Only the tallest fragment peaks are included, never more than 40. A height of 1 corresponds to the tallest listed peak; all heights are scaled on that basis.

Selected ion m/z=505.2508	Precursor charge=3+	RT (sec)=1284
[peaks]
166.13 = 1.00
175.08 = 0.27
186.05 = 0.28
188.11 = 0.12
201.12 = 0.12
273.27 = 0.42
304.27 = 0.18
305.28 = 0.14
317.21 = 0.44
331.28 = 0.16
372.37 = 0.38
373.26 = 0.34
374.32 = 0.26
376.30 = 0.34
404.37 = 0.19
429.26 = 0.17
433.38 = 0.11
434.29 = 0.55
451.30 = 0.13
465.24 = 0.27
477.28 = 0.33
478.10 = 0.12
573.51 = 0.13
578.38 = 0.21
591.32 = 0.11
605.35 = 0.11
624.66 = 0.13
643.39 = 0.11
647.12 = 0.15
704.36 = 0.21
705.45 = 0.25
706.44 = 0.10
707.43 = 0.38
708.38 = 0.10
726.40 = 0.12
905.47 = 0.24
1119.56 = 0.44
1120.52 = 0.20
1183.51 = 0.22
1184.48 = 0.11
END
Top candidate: [+304.2054]-C[+57.0215]LEM[+15.9949]DVDRR 0.99
Modifications: an iTRAQ 8-plex tag on the N-terminus, carbamidomethylation on C1 and oxidation on M4 | Calculated mass: 1512.7332 Da | Explained intensity: 36% | Backbone bonds with an ion: 6 of 8 | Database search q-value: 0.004 | Precursor neutral mass: 1512.731 Da | Residues whose order the peaks leave open: M4-D5, V6-D7
Annotation: y2^2 166.13; y1 175.08; y4^2 273.27; y2 331.28; y6^2 404.37; y3-NH3 429.26; b1 465.24; b2 578.38; b3 707.43; b3 isotope 708.38; b7 1183.51; b7 isotope 1184.48

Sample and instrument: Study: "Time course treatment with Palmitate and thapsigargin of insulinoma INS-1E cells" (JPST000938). This one is from Rattus rattus. Conditions of this sample: material: INS-1E insulinoma cells; strain: INS-1E. The digest was prepared with trypsin. How were the spectra acquired? On LTQ Orbitrap Velos, using CID. Fragment masses are of low resolution, good to about 0.5 m/z.